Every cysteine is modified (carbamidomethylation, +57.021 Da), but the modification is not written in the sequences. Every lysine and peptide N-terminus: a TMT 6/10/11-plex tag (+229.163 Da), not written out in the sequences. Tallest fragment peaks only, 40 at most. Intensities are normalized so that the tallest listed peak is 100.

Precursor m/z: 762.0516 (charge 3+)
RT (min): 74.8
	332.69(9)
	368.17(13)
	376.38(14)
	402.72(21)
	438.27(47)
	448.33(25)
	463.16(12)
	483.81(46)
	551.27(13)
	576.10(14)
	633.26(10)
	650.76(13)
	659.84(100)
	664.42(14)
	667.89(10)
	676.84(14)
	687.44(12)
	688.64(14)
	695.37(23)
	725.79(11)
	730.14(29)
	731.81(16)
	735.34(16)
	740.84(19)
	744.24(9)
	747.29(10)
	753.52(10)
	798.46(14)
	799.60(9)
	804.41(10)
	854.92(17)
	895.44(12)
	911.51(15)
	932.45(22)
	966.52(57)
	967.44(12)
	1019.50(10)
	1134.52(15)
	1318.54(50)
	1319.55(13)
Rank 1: AHILACAPSN(+0.98)SGADLLCQR
Probability: 0.98
Modified residues: deamidation on N10; Explained intensity: 85%; Bonds covered: 13 of 18; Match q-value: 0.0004; Precursor neutral mass: 2283.133 Da; Residues whose order the peaks leave open: A1-H2, P8-S9, G12-A13, C17-R19
Matched peaks: 332.69: b_4++, 368.17: b_5++, 402.72: y_6++, 438.27: b_2, 448.33: b_6++, 463.16: y_3, 483.81: b_7++, 551.27: b_3, 576.10: b_9++ or y_4, 633.26: b_10++, 650.76: y_12-H2O++, 659.84: y_12++, 664.42: b_4, 667.89: b_11-H2O++, 676.84: b_11++, 695.37: y_13++, 731.81: b_13-H2O++, 735.34: b_5, 740.84: b_13++, 798.46: b_14++, 804.41: y_6, 854.92: b_15++, 895.44: b_6, 911.51: b_16++, 932.45: y_8, 966.52: b_7, 967.44: b_7 isotope, 1019.50: y_9, 1134.52: y_10, 1318.54: y_12, 1319.55: y_12 isotope

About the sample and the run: Sample species: Homo sapiens. Urea lysis, reduction/alkylation, methanol/chloroform precipitation, LysC/trypsin digestion, TMT 11-plex labelling, high-pH reversed-phase fractionation into 24 pooled fractions; nanoLC 190 min gradient on Orbitrap Fusion Lumos. Conditions of this sample: run type: fraction series; strain: Jurkat; material: cells; health: T-cell acute lymphoblastic leukemia cell line; time: 4 hours; tmt channels: vehicle (DMSO) x3, ALV1 1 µM, ALV2 1 µM; fraction: 4. The digesting enzyme was trypsin. The spectra come from Orbitrap Fusion Lumos, and fragmentation was by CID. MS2 resolution: low (0.5 m/z tolerance).